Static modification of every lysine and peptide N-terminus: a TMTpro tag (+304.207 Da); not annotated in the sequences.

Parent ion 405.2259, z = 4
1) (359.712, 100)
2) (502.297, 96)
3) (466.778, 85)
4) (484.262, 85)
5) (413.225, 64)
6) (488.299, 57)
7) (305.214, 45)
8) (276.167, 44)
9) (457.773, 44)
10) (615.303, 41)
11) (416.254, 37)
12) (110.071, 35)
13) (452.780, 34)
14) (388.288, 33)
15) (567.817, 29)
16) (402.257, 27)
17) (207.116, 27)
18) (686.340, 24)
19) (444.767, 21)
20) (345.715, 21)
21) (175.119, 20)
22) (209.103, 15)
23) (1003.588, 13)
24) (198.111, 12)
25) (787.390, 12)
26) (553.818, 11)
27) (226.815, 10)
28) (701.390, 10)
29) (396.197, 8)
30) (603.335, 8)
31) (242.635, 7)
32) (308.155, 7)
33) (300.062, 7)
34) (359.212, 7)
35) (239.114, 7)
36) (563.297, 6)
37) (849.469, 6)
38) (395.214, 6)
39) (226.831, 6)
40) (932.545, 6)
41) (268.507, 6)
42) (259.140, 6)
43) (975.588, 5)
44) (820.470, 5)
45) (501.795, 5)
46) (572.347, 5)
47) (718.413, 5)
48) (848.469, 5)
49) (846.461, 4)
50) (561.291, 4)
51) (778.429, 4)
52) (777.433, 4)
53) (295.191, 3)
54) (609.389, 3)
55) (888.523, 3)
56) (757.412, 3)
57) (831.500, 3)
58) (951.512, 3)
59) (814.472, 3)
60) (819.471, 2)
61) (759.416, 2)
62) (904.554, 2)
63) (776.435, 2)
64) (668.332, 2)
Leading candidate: RAGEITAMAHTR
Est. probability: 99%
Runners-up: none close
PTMs: only the fixed ones
Error: +0.2 ppm
Bond coverage: 9 of 11
Order not shown by the fragments: R1-G3
Peak annotations:
175.119  y1 +R
276.167  y2 +T
413.225  y3 +H
207.116  y3(2+)
484.262  y4 +A
242.635  y4(2+)
615.303  y5 +M
308.155  y5(2+)
686.340  y6 +A
787.390  y7 +T
295.191  b3(2+) +RAG
718.413  b4 +E
359.712  b4(2+)
831.500  b5 +I
416.254  b5(2+)
932.545  b6 +T
466.778  b6(2+)
1003.588  b7 +A
502.297  b7(2+)
567.817  b8(2+) +M
603.335  b9(2+) +A
259.140  y2-NH3
395.214  y3-H2O
396.197  y3-NH3
198.111  y3-H2O(2+)
668.332  y6-H2O
572.347  b3-NH3
701.390  b4-NH3
814.472  b5-NH3
457.773  b6-H2O(2+)
904.554  a6
975.588  a7
209.103  int. AH
239.114  int. HT
110.071  imm. H
305.214  cleaved tag

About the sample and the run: The digesting enzyme was trypsin. Acquisition instrument: Orbitrap Fusion Lumos.